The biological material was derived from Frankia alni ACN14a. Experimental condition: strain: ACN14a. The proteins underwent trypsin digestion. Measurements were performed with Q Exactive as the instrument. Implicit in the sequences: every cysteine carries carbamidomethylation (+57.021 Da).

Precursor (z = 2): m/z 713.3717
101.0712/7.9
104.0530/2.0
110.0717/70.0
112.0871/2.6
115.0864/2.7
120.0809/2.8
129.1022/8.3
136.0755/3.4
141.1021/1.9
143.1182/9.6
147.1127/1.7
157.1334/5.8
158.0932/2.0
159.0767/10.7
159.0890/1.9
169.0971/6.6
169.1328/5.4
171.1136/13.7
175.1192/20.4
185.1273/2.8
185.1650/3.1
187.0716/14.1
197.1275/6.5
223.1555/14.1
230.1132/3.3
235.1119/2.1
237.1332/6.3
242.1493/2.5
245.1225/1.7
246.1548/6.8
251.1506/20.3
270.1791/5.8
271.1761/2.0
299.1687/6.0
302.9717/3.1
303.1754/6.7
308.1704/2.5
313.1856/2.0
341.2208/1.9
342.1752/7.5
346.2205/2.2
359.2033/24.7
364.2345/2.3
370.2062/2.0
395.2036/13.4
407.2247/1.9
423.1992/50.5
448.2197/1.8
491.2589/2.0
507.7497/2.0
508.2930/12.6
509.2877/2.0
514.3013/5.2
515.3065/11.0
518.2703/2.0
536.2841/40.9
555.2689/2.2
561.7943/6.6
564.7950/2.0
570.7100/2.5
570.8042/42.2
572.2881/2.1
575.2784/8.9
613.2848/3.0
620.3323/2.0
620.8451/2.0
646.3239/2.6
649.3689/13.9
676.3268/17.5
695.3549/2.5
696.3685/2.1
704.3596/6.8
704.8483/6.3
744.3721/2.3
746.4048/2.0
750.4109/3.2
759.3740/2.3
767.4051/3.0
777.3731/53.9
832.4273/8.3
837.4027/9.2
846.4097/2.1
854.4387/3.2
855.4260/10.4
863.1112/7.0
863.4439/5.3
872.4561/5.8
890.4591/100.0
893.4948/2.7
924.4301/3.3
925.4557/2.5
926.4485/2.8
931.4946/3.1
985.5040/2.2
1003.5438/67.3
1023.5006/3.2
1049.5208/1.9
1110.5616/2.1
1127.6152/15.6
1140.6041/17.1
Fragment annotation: 175.1192 = y1 +R; 359.2033 = y3 +PS; 575.2784 = y5 +SE; 676.3268 = y6 +T; 777.3731 = y7 +T; 890.4591 = y8 +L; 1003.5438 = y9 +L; 1140.6041 = y10 +H; 570.8042 = y10++; 187.0716 = b2 +DA; 423.1992 = b4 +VH; 536.2841 = b5 +L; 649.3689 = b6 +L; 750.4109 = b7 +T; 158.0932 = y1-NH3; 245.1225 = y2-NH3; 342.1752 = y3-NH3; 872.4561 = y8-H2O; 561.7943 = y10-H2O++; 518.2703 = b5-H2O; 1049.5208 = b10-H2O; 159.0767 = a2; 395.2036 = a4; 704.3596 = p-H2O++; 143.1182 = internal AV-CO; 171.1136 = internal AV; 223.1555 = internal HL-CO; 237.1332 = internal VH; 251.1506 = internal HL; 308.1704 = internal AVH; 364.2345 = internal HLL; 110.0717 = imm(H); 112.0871 = imm(R-NH3)
Possible sequences:
1. DAVHLLTTSEPSR	99%
Mods: none
Elemental formula: C60H100N18O22
Share of listed intensity explained: 71%
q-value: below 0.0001
Protein match: Zinc finger CGNR domain-containing protein (FRAAL5391, Q0RET2)
Protein positions: 138-150
Species: Frankia alni
Precursor neutral mass: 1424.729 Da